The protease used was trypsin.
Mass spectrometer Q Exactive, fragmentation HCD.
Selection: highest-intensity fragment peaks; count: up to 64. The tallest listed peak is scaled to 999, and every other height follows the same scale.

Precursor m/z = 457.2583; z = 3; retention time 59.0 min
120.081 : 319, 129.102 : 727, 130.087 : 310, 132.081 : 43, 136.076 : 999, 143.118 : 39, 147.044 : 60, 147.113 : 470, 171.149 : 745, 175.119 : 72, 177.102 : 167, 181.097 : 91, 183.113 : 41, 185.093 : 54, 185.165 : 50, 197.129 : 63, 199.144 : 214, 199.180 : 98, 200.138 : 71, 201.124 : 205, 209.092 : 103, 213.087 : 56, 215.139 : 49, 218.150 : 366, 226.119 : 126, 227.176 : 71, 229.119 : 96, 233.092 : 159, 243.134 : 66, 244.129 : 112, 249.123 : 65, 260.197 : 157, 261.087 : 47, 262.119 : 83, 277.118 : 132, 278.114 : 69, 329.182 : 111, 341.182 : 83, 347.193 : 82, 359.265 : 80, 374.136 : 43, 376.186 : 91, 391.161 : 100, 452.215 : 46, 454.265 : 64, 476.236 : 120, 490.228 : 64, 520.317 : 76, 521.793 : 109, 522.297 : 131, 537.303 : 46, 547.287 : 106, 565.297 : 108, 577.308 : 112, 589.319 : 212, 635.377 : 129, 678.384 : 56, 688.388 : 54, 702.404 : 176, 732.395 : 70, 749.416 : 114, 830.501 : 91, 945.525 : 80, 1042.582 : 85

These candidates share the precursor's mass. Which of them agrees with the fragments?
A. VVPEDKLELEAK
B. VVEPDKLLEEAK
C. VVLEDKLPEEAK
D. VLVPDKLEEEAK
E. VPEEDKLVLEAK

Option: B; peptide: VVEPDKLLEEAK. Per candidate, the matched b and y ions number 8 for A, 11 for B, 5 for C, 4 for D and 4 for E.

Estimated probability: 99%
Fragment annotation:
mz,ion
171.15,a2
129.10,y1-H2O
147.11,y1
218.15,y2
130.09,y1-NH3
199.14,b2
589.32,y5
201.12,y2-NH3
702.40,y6
522.30,y9(2+) isotope
476.24,y4
577.31,y10-H2O(2+)
329.18,y3-H2O
521.79,y9(2+)
830.50,y7
1042.58,y9
341.18,int. PDK
347.19,y3
945.53,y8
200.14,y2-H2O
454.27,int. PDKL